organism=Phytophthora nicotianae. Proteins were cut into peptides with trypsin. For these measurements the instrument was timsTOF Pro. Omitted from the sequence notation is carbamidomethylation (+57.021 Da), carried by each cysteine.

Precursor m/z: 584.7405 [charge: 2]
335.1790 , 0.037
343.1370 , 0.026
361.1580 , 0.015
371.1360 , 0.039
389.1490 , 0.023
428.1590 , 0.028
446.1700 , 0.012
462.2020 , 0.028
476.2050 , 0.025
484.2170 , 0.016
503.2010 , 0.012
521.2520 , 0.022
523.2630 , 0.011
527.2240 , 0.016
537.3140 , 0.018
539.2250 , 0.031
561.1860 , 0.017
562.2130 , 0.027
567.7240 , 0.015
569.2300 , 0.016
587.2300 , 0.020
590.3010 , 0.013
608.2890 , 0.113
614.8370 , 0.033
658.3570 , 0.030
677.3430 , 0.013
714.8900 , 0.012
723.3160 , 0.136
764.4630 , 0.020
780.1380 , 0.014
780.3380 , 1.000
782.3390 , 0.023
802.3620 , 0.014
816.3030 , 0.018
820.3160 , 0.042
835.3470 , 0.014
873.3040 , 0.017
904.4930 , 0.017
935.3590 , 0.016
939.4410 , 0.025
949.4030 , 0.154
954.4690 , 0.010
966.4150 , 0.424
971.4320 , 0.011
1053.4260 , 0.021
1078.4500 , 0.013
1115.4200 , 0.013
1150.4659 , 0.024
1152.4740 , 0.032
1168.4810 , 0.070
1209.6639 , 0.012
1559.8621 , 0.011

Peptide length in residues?
It has 10 residues.

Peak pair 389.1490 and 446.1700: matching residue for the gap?
A difference of 57.0210 is observed; it matches glycine (G), residue mass 57.0215.

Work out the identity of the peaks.
  335.1790 y3
  371.1360 b3-H2O
  389.1490 b3
  428.1590 b4-H2O
  446.1700 b4
  521.2520 y4
  527.2240 y9 2+
  561.1860 b5
  608.2890 y5
  723.3160 y6
  780.3380 y7
  816.3030 b7-H2O
  873.3040 b8-H2O
  949.4030 y8-NH3
  966.4150 y8
  1053.4260 y9
  1168.4810 p

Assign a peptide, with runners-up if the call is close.
N(deam)SWGDSWGMK 98%

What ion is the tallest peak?
m/z 780.3380 is identified as y7, representing the last 7 residues (GDSWGMK), charge 1+.